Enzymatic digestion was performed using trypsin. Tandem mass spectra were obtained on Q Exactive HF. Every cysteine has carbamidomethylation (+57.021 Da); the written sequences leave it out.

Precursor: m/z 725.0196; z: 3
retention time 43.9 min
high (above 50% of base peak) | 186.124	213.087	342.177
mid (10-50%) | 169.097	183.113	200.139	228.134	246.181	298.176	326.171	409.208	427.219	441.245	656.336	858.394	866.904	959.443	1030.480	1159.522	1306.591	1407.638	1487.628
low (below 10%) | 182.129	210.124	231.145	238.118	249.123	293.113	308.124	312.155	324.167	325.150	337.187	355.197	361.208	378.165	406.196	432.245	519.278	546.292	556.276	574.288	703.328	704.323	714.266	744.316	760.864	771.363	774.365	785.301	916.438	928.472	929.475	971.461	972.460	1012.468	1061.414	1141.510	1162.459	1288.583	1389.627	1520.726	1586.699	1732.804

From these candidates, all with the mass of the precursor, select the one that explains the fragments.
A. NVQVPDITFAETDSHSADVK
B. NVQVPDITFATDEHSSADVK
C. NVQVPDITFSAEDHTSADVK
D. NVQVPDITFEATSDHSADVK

Pick D, NVQVPDITFEATSDHSADVK. How many b and y ions match? 18 for A, 15 for B, 15 for C and 20 for D.

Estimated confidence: almost certain, 99%
Peaks accounted for: {"186.124": "a2", "200.139": "int VQ-CO", "213.087": "int PD", "228.134": "int VQ", "246.181": "y2", "249.123": "int TF", "312.155": "int VPD", "324.167": "b3-H2O", "325.150": "b3-NH3", "326.171": "int PDI", "342.177": "b3", "361.208": "y3", "378.165": "int TFE", "427.219": "int PDIT", "432.245": "y4", "441.245": "b4", "519.278": "y5", "574.288": "int PDITF", "656.336": "y6", "703.328": "int PDITFE", "704.323": "y13^2", "760.864": "y14^2", "771.363": "y7", "858.394": "y8", "866.904": "y16^2", "916.438": "y17^2", "959.443": "y9", "971.461": "y18-H2O^2", "1012.468": "y10-H2O", "1030.480": "y10", "1141.510": "y11-H2O", "1159.522": "y11", "1288.583": "y12-H2O", "1306.591": "y12", "1389.627": "y13-H2O", "1407.638": "y13", "1520.726": "y14", "1732.804": "y16"}